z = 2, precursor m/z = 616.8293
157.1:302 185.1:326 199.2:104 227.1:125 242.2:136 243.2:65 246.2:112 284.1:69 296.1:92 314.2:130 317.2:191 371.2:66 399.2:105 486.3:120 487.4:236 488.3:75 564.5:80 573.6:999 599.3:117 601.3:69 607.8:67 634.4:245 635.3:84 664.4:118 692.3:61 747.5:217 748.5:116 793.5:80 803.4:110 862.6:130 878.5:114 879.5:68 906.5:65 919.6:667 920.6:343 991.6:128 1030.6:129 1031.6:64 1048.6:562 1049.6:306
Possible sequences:
  SPEGDLFGIAVK, very strong
Elemental formula: C56H89N13O18 | Theoretical neutral mass: 1231.6449 Da | Precursor error: -0.7 ppm | Share of listed intensity explained: 81% | Backbone bonds with an ion: 10 of 11 | Measured neutral mass: 1231.644 Da | Order not fixed by the main ion series: V11-K12
Fragment ions: a2+ (157.1); b2+ (185.1); y2+ (246.2); b3-H2O+ (296.1); b3+ (314.2); y3+ (317.2); b4+ (371.2); b5+ (486.3); y5+ (487.4); y5+ M+1 (488.3); y11-H2O++ (564.5); y11++ (573.6); b6+ (599.3); precursor-H2O++ (607.8); y6+ (634.4); y6+ M+1 (635.3); y7+ (747.5); y7+ M+1 (748.5); b8+ (803.4); y8+ (862.6); y9+ (919.6); y9+ M+1 (920.6); y10-H2O+ (1030.6); y10+ (1048.6); y10+ M+1 (1049.6)

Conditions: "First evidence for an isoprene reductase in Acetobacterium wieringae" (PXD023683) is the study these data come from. Experimental condition: organism: enrichment culture (Acetobacterium wieringae and Comamonas sp.); material: cells; medium: H2/bicarbonate minimal medium; treatment: no isoprene; time: 10 days. Digested with trypsin. Data were collected with HCD fragmentation on Orbitrap Fusion Lumos. Fragments were measured at unit resolution, so match them within 0.5 m/z.